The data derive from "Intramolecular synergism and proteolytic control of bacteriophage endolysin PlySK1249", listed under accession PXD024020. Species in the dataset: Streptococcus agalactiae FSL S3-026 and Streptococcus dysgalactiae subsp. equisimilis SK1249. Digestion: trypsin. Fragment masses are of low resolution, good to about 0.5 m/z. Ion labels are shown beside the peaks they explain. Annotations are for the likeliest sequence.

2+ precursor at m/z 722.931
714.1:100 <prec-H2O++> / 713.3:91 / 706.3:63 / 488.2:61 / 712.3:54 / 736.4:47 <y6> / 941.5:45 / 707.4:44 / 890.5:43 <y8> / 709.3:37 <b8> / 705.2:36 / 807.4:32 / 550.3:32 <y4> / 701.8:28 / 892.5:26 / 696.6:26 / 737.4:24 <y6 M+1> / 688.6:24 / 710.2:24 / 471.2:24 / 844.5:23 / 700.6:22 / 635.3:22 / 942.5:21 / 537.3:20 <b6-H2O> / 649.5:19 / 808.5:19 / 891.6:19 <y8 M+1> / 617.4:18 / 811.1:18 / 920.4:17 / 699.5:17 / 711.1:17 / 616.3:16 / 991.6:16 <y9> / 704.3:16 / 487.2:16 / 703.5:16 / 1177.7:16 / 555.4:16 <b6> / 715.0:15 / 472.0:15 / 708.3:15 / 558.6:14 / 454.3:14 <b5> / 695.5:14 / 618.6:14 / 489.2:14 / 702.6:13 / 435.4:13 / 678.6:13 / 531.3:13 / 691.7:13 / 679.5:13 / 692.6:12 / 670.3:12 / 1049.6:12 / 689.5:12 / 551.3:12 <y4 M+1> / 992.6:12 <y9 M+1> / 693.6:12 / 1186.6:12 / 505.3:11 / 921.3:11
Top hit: LGVLATPGVSYLVR, probability 0.90
Mods: none | Share of listed intensity explained: 26% | Neutral mass: 1443.847 Da